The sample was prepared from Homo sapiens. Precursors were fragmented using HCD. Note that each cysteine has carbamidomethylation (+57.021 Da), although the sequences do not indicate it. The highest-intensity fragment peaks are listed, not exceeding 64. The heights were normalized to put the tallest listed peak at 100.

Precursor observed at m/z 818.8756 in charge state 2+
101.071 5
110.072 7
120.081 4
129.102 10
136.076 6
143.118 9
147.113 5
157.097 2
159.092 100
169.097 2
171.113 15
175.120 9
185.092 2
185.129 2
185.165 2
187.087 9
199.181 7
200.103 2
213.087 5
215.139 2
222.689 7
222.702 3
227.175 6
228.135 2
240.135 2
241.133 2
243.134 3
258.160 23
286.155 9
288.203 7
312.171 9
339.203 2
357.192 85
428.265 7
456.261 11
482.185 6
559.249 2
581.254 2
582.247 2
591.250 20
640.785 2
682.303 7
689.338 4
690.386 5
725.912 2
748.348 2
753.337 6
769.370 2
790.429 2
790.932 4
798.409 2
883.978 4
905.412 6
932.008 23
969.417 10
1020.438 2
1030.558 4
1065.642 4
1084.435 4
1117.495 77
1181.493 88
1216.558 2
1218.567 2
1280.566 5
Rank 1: AVWVPDSEATVCM[Oxidation]R (near certain)
Modifications: oxidation on M13
Protein: Pleckstrin homology domain-containing family F member 2 (PLEKHF2, Q9H8W4)
Taxon: Homo sapiens
Fragment matches: a2 = 143.118, Imm-W = 159.092, b2 = 171.113, y1 = 175.120, int PD-CO = 185.092, int PD = 213.087, int VW-CO = 258.160, int VW = 286.155, b3 = 357.192, a4 = 428.265, b4 = 456.261, y3 = 482.185, y10-CH4SO^2 = 559.249, y4 = 581.254, y10-H2O^2 = 582.247, y10^2 = 591.250, y11^2 = 640.785, y5 = 682.303, y6-CH4SO = 689.338, y6 = 753.337, y8-CH4SO = 905.412, y8 = 969.417, y9-CH4SO = 1020.438, y9 = 1084.435, y10-CH4SO = 1117.495, y10 = 1181.493, y11-CH4SO = 1216.558, y11 = 1280.566